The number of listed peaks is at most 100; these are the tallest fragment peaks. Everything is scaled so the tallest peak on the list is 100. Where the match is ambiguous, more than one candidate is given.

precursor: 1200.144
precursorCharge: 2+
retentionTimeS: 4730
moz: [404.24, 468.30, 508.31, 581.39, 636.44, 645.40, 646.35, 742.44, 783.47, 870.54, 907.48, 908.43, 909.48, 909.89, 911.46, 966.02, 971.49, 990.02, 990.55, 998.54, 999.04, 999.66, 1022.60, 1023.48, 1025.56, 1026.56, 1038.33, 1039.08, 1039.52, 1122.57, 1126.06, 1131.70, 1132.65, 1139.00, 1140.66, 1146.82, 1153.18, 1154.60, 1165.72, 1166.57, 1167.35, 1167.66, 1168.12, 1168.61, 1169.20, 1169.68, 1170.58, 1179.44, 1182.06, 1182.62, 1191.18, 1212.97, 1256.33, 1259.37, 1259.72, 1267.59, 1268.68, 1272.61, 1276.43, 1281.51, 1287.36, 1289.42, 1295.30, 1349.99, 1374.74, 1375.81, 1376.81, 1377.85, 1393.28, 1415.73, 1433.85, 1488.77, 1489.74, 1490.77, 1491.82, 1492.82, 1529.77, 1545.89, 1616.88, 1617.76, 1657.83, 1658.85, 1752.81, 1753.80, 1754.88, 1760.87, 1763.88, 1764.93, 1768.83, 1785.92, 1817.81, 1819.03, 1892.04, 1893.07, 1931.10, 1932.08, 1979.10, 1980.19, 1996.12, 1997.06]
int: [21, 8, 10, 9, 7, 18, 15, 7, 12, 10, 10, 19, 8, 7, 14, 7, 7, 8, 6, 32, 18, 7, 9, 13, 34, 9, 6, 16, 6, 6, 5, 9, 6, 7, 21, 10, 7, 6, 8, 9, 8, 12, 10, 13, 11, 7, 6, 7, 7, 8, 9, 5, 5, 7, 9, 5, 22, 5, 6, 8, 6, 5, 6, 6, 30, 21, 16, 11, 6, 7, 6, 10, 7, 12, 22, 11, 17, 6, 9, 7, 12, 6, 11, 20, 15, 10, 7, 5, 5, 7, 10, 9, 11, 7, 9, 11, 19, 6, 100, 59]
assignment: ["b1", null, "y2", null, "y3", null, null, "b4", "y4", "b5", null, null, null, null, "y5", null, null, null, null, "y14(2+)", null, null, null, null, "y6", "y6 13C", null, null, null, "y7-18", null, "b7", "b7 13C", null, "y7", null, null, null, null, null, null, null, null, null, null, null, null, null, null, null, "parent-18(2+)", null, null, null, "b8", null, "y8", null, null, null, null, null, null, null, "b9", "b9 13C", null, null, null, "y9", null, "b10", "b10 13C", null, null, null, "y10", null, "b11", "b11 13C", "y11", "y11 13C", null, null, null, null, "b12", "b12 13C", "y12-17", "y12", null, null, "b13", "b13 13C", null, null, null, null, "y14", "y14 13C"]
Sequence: [TMTpro]-VPLQQNFQDNQFQGK[TMTpro]
Certainty: 0.90
Mods: a TMTpro tag on the N-terminus and a TMTpro tag on K15
Formula: C95[13C]14H169N25[15N]4O31
Calculated mass: 2398.2890 Da
Explained intensity: 48%
Backbone bonds with an ion: 12 of 14
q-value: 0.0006
Order taken from the database: P2-L3, G14-K15

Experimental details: Organism(s): Macaca mulatta. Recorded for this sample: run type: fraction series; material: seminal fluid; mixed conditions: pre-THC, moderate THC, heavy THC and post-discontinuation samples plus pooled reference. The protease used was trypsin. Which instrument? Orbitrap Fusion. Fragment masses are of low resolution, good to about 0.5 m/z.